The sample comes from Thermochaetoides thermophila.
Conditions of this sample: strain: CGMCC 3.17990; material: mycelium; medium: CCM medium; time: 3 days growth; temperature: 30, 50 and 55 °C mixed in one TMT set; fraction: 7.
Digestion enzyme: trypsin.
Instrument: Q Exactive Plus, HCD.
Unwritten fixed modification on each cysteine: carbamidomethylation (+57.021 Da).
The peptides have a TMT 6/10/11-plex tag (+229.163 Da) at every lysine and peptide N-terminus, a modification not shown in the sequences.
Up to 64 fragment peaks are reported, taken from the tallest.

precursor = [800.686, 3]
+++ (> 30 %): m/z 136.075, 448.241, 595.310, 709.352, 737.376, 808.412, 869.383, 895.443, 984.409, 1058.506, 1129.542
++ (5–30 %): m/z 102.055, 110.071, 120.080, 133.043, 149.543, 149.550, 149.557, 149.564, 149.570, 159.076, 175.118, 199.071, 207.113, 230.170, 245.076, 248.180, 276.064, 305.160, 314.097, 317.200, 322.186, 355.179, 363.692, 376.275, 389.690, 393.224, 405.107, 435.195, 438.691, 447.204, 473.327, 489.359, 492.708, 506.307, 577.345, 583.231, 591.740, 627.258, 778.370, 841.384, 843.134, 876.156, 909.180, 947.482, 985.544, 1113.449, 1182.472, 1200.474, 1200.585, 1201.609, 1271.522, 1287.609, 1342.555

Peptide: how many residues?
A total of 19 residues.

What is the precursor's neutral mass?
Result 2399.036 Da; calc: (m/z − 1.00728) × 3.

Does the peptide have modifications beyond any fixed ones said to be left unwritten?
The answer is no.

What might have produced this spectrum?
1. SMFNCDESAAYSACALAFR	0.90

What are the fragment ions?
immonium E (102.06), immonium F (120.08), immonium C(cam) (133.04), immonium Y (136.08), int. SA (159.08), y1 (175.12), whole tag (230.17), int. DE (245.08), int. CD (276.06), y2-NH3 (305.16), b1 (317.20), y2 (322.19), y3 (393.22), int. CDE (405.11), b2 (448.24), y4 (506.31), y5 (577.35), b3 (595.31), b4 (709.35), y6 (737.38), y7 (808.41), a5 (841.38), b5 (869.38), y8 (895.44), b6 (984.41), y9 (1058.51), b7 (1113.45), y10 (1129.54), b8-H2O (1182.47), b8 (1200.47), y11 (1200.59), b9 (1271.52), y12 (1287.61), b10 (1342.56)

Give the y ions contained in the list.
y1, y2, y3, y4, y5, y6, y7, y8, y9, y10, y11 and y12.